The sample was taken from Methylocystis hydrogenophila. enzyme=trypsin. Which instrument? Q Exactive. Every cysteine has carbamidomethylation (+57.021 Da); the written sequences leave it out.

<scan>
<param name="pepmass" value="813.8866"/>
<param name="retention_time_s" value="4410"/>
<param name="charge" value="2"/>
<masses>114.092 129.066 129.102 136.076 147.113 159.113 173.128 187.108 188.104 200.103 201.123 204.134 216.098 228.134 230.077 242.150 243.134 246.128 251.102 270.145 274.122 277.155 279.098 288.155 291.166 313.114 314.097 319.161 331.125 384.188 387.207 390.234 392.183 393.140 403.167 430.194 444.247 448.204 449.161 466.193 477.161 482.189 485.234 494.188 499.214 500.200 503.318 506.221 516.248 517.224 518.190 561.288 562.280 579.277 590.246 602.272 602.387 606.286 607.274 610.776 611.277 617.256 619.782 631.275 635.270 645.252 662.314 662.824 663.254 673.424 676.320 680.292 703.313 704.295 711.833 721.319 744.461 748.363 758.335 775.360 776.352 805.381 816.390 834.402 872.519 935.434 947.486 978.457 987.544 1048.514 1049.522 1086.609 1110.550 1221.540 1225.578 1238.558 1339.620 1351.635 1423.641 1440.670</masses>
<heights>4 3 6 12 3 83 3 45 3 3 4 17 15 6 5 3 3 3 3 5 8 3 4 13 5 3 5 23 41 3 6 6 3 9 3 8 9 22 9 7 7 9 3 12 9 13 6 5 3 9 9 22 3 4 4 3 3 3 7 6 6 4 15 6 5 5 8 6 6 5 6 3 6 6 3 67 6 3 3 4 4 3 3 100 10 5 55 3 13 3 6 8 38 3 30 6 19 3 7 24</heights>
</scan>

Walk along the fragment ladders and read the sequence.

The precursor is at m/z 813.8866, its charge is 2+, and its neutral mass is 1625.759 Da.

y series, C-terminal residue first, counted from water plus a proton (19.018):
y1 147.113: +128.095 = K
y2 204.134: +57.021 = G
y3 319.161: +115.027 = D
y4 448.204: +129.043 = E
y5 561.288: +113.084 = L/I
y6 721.319: +160.031 = C(+57.02)
y7 834.402: +113.083 = L/I
y8 947.486: +113.084 = L/I
y9 1110.550: +163.064 = Y
y10 1225.578: +115.028 = D
y11 1339.620: +114.042 = N
y12 1440.670: +101.050 = T
MH+ minus the last y ion: 186.10 = a gap that may be W, or S + V (this step gives no order)

From the N-terminus, the b series, with one proton (1.007) as its origin:
b2 187.108: +186.101 = a gap that may be S + V (this step gives no order)
b3 288.155: +101.047 = T
b5 517.224: +229.069 = a gap that may be D + N (this step gives no order)
b6 680.292: +163.068 = Y
b? 1423.641: +743.349 = unidentified residues
Step from the last b ion to MH+ less water: 185.11 = a gap that may be G + K (this step gives no order)

These steps get as far as <186.101>TNDYLLCLEDGK, leaving the gaps open. Read L as L or I.

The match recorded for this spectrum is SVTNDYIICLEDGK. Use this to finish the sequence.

186.101: SV, 186.100 by calculation
Whole peptide: calculated 1625.761 Da, measured 1625.759.

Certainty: confident
Peak labels: 129.102 y1-H2O+; 136.076 Imm-Y; 147.113 y1+; 159.113 a2+; 173.128 VT-CO internal; 187.108 b2+; 188.104 TN-CO internal; 201.123 VT internal; 204.134 y2+; 216.098 TN internal; 230.077 ND internal; 243.134 LE internal; 246.128 IC-CO internal; 251.102 DY-CO internal; 270.145 b3-H2O+; 274.122 IC internal; 277.155 YI internal; 279.098 DY internal; 288.155 b3+; 313.114 TND-H2O internal; 319.161 y3+; 331.125 TND internal; 384.188 b4-H2O+; 387.207 IIC internal; 392.183 DYI internal; 393.140 NDY internal; 403.167 CLE internal; 430.194 y4-H2O+; 448.204 y4+; 494.188 TNDY internal; 499.214 b5-H2O+; 500.200 b5-NH3+; 506.221 NDYI internal; 516.248 ICLE internal; 517.224 b5+; 518.190 CLED internal; 561.288 y5+; 680.292 b6+; 703.313 y6-H2O+; 704.295 y6-NH3+; 711.833 y12-H2O++; 721.319 y6+; 775.360 b7-H2O+; 776.352 b7-NH3+; 805.381 parent-NH3++; 816.390 y7-H2O+; 834.402 y7+; 947.486 y8+; 1110.550 y9+; 1225.578 y10+; 1339.620 y11+; 1423.641 b12+; 1440.670 y12+
Apparently also in the isolation window: AAGYDVIGMTAMPEAK [z=2] - 200.103 b3+; 444.247 y4+; 935.434 y9+; 1048.514 y10+